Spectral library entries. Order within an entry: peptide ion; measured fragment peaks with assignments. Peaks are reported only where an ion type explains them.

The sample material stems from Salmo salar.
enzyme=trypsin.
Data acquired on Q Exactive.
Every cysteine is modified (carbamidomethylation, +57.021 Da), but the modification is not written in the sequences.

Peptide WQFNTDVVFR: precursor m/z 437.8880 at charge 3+
158.09 12 y1-17
159.09 43 Imm-W
175.12 50 y1
262.12 6 internal FN
287.15 7 a2
298.12 26 b2-17
305.16 29 y2-17
315.14 48 b2
322.19 69 y2
345.15 2 internal FNT-18
363.17 4 internal FNT
404.23 6 y3-17
421.26 100 y3
445.19 3 b3-17
462.22 15 b3
520.32 65 y4
559.23 3 b4-17
576.26 3 b4
635.35 17 y5
659.29 2 b5-18
775.30 2 b6-17
792.33 2 b6
832.43 3 y7-18
Est. probability: 0.99

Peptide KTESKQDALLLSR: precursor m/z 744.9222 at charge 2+
175.12 23 y1
262.15 15 y2
359.19 52 b3
375.23 19 y3
672.45 72 y6
680.87 50 y12^2+
735.91 59 precursor-18^2+
787.47 67 y7
915.53 100 y8
1043.62 44 y9
1130.65 74 y10
1259.68 52 y11
1360.73 63 y12
Est. probability: 0.99

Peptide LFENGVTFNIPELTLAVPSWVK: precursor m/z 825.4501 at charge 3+
159.09 10 Imm-W
187.14 6 internal LT-28
199.11 15 internal PE-28
215.14 8 internal LT
227.10 48 internal PE
233.16 13 a2
246.18 5 y2
261.16 9 b2
286.18 3 internal TLA
340.19 21 internal IPE
353.16 16 internal PSW-18
363.17 11 internal TFN
371.17 24 internal PSW
432.26 9 y3
441.23 11 internal PELT
470.24 18 internal VPSW
476.25 7 internal TFNI
519.29 6 y4
544.24 5 b5-17
598.34 3 y5-18
616.35 100 y5
625.36 9 internal PELTLA
643.31 2 b6-17
715.41 34 y6
743.37 6 b7-18
786.45 46 y7
899.53 21 y8
908.46 2 b8
1000.58 19 y9
1005.47 8 b9-17
1022.49 10 b9
1113.66 8 y10
1118.55 9 b10-17
1135.57 17 b10
1242.71 3 y11
1321.75 3 y12-18
1339.76 17 y12
Est. probability: 0.99

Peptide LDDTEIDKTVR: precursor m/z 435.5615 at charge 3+
175.12 54 y1
201.12 28 a2
229.12 15 b2
231.06 26 internal DD
274.19 10 y2
314.10 28 internal DDT-18
328.11 17 internal DTE-18
332.11 15 internal DDT
346.12 11 internal DTE
366.22 20 y6^2+
375.23 36 y3
421.74 18 y7-18^2+
481.27 36 y8^2+
503.33 79 y4
538.78 17 y9^2+
596.30 23 y10^2+
618.36 100 y5
714.42 9 y6-17
731.44 77 y6
842.47 11 y7-18
860.48 43 y7
961.52 15 y8
Est. probability: 0.99

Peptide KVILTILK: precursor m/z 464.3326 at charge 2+
260.20 65 y2
310.21 85 internal ILT-18
323.24 13 b3-18
328.22 79 internal ILT
427.29 32 internal VILT
441.31 30 internal ILTI
474.33 41 y4
537.38 17 b5-18
555.39 22 b5
587.41 38 y5
640.47 10 a6
650.46 13 b6-18
668.47 14 b6
700.50 100 y6
781.55 4 b7
799.56 51 y7
Est. probability: 0.99